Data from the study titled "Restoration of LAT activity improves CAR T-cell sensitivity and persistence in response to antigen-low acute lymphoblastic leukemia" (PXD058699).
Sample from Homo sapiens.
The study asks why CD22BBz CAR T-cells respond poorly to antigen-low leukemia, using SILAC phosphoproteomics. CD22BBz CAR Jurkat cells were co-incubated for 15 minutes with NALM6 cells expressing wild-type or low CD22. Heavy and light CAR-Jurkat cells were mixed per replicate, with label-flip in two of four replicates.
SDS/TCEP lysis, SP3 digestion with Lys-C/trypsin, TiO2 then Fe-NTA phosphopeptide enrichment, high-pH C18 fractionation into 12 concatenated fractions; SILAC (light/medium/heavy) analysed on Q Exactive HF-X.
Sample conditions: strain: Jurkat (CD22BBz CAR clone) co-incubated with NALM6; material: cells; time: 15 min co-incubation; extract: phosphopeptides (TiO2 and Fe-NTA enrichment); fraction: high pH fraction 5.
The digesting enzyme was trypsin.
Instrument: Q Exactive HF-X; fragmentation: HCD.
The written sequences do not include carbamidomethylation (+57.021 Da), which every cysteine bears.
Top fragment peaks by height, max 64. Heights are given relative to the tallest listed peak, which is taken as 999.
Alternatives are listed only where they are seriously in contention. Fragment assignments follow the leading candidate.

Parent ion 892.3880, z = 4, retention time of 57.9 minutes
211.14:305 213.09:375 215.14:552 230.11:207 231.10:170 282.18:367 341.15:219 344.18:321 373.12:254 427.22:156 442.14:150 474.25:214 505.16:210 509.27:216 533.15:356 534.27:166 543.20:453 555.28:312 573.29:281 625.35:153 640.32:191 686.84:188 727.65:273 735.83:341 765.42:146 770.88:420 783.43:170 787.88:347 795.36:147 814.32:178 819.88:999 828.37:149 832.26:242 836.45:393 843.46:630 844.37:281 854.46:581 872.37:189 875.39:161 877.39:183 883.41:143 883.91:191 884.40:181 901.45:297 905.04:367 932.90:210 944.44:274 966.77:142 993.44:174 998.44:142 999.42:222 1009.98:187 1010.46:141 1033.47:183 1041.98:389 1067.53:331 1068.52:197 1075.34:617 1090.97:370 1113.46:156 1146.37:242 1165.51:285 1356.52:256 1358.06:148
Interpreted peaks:
- 509.27: y4
- 901.45: y8
- 1165.51: y10
- 735.83: y13^2+
- 819.88: y15^2+
- 877.39: y16^2+
- 1090.97: y20^2+
- 727.65: y20^3+
- 905.04: y24^3+
- 215.14: b2
- 344.18: b3
- 573.29: b5
- 783.43: b7
- 854.46: b8
- 1067.53: y10-H3PO4
- 534.27: y10-H3PO4^2+
- 686.84: y13-H3PO4^2+
- 770.88: y15-H3PO4^2+
- 787.88: y15-CH4SO^2+
- 932.90: y17-NH3^2+
- 1041.98: y20-H3PO4^2+
- 427.22: b4-H2O
- 555.28: b5-H2O
- 765.42: b7-H2O
- 836.45: b8-H2O
- 211.14: PL internal
- 213.09: PD internal
- 230.11: TQ internal
- 231.10: ET internal
- 282.18: PLA internal
- 341.15: QDP internal
- 373.12: PDC internal
- 474.25: PAPAH internal
- 505.16: CCPS internal
- 533.15: PDCC internal
- 543.20: PSDQD internal
Best hit: TLETQPLAPDCCPSDQDPAPAHPS(ph)PHASPM(ox)NK(+4)
Match probability: 0.85
Modifications: phosphorylation on S24, oxidation on M30 and a SILAC label on K32; Explained intensity: 65%; Backbone bonds with an ion: 12 of 31; Protein match: Telomerase Cajal body protein 1 (WRAP53, Q9BUR4); Residues: 3-34; Taxon: Homo sapiens; Measured neutral mass: 3565.523 Da